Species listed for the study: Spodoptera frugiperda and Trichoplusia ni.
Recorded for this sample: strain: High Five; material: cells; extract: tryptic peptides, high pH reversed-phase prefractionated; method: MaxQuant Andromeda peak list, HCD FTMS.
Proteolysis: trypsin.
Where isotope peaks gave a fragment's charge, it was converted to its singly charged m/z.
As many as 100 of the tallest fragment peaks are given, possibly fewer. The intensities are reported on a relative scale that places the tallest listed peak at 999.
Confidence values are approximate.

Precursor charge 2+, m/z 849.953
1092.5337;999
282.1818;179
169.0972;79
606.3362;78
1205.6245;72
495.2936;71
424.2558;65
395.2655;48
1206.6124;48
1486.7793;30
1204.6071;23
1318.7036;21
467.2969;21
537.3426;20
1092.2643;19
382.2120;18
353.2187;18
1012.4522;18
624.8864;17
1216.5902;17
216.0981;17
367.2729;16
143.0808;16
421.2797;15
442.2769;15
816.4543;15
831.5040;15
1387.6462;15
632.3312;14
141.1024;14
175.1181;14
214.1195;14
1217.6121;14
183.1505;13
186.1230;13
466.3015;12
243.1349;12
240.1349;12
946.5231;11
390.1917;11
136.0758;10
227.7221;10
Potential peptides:
1. AAAPALIPLC[Carbamidomethyl]DGNIFR, strong
Modifications: carbamidomethylation on C10; Theoretical neutral mass: 1697.8923 Da; Organism: Trichoplusia ni
Fragment annotation: 143.0808 (b(2)+), 175.1181 (y(1)+), 186.1230 (a(3)+), 214.1195 (b(3)+), 382.2120 (b(5)+), 467.2969 (a(6)+), 495.2936 (b(6)+), 606.3362 (y(5)+), 1204.6071 (y(10)+)